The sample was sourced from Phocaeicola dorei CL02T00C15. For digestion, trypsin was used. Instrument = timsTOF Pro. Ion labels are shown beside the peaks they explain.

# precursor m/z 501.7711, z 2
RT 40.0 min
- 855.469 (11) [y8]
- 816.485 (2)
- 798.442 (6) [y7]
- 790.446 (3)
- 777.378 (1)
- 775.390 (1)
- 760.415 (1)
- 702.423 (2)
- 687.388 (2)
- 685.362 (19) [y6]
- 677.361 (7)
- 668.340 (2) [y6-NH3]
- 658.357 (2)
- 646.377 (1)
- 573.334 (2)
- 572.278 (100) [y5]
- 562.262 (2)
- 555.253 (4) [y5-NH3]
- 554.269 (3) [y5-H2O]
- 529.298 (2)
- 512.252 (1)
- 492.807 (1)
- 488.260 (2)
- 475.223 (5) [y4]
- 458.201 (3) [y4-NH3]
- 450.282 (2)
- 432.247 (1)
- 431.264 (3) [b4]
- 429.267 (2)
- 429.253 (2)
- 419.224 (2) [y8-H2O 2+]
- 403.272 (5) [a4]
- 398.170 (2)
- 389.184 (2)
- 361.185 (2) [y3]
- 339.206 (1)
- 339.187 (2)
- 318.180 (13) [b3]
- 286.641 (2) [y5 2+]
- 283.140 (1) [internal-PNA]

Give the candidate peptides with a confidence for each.
FGLIPNADR
Reliability: secure
Not ruled out: -

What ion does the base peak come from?
Peak m/z 572.278 -> y5: the last 5 residues (PNADR), charge 1+.